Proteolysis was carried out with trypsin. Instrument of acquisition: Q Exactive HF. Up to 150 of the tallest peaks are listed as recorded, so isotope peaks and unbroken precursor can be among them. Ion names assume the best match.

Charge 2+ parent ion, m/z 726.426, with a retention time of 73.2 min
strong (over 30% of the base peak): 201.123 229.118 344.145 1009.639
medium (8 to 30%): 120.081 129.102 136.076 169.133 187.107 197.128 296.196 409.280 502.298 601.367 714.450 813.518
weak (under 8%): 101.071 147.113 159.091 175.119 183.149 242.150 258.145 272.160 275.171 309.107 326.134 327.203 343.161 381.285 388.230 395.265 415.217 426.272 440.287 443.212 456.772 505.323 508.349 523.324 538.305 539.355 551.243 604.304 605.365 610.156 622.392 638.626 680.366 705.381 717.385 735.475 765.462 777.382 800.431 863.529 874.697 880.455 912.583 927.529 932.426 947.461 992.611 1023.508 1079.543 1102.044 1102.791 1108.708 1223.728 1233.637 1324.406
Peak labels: 147.113 = y1 +K | 275.171 = y2 +Q | 502.298 = y4 +NL | 601.367 = y5 +V | 714.450 = y6 +I | 813.518 = y7 +V | 912.583 = y8 +V | 1009.639 = y9 +P | 505.323 = y9^2 | 1108.708 = y10 +V | 1223.728 = y11 +D | 229.118 = b2 +DL | 344.145 = b3 +D | 443.212 = b4 +V | 129.102 = y1-H2O | 258.145 = y2-NH3 | 992.611 = y9-NH3 | 326.134 = b3-H2O | 201.123 = a2 | 415.217 = a4 | 169.133 = internal VP-CO | 197.128 = internal VP | 242.150 = internal LQ | 296.196 = internal VPV | 327.203 = internal IVN | 395.265 = internal VPVV | 409.280 = internal PVVI | 426.272 = internal VIVN | 440.287 = internal IVNL | 508.349 = internal PVVIV | 622.392 = internal PVVIVN | 101.071 = imm(Q)
Top hit: DLDVPVVIVNLQK
Match confidence: 0.99
Modified residues: none
Formula: C66H114N16O20
Share of listed intensity explained: 78%
Backbone bonds with an ion: 10 of 12
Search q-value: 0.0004
Order not fixed by the main ion series: D1-L2, N10-L11